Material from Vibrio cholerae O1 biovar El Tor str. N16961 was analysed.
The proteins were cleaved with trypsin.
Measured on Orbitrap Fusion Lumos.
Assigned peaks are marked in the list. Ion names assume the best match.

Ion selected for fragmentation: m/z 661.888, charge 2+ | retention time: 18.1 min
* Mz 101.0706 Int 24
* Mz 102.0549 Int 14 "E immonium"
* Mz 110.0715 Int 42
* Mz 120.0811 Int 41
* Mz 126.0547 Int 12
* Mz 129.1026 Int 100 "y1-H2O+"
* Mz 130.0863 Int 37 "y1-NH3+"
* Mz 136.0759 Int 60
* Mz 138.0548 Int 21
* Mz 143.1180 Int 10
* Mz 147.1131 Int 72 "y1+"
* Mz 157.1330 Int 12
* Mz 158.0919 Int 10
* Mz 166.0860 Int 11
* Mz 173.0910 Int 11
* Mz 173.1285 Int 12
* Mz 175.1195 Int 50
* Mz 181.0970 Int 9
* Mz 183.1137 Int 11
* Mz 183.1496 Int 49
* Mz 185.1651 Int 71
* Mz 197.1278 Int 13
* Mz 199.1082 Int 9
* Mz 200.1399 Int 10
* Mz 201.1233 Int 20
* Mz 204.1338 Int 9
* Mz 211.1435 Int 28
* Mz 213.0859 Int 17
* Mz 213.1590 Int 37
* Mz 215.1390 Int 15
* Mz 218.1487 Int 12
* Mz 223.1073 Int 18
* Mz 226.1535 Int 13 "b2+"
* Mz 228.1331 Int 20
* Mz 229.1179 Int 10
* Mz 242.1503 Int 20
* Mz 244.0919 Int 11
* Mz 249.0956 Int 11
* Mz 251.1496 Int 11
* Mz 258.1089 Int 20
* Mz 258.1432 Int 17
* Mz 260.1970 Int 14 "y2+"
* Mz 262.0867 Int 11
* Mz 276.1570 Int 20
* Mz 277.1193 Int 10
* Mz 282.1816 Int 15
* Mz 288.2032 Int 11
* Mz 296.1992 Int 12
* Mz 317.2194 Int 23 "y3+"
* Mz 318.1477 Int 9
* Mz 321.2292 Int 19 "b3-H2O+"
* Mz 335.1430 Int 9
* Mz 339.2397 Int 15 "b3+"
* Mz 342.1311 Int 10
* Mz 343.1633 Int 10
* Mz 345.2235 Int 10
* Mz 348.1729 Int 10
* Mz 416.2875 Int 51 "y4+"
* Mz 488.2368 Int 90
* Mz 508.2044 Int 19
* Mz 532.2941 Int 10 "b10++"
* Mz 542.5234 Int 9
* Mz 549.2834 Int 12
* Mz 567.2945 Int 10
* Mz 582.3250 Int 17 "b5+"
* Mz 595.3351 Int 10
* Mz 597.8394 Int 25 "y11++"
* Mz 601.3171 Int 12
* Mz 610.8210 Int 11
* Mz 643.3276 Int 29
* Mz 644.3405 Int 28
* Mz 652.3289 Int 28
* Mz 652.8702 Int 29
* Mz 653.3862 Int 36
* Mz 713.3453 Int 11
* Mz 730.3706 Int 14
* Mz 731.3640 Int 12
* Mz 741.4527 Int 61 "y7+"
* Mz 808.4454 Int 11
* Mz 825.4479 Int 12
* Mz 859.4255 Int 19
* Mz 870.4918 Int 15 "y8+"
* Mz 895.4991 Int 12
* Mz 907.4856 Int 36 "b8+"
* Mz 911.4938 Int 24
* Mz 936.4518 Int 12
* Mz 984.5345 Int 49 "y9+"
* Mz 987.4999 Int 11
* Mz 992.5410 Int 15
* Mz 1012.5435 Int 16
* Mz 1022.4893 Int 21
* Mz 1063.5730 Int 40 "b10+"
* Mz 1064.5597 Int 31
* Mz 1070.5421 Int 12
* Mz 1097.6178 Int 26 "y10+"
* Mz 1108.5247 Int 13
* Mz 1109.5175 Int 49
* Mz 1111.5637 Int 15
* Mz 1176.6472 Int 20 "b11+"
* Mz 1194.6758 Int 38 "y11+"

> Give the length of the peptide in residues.
Peptide length = 12 residues.

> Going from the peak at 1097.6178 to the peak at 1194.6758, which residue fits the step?
Gap 97.0580: proline (P), residue mass 97.0528.

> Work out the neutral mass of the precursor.
From (m/z − 1.00728) × 2 we get 1321.761 Da.

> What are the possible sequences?
KPINEPLDVGIK 0.99

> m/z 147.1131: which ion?
That's y1+ at m/z 147.1131, in other words the last residue (K), charge 1+.

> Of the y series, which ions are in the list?
y1, y2, y3, y4, y7, y8, y9, y10 and y11.

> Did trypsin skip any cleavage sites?
No.

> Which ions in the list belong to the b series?
b2, b3, b5, b8, b10 and b11.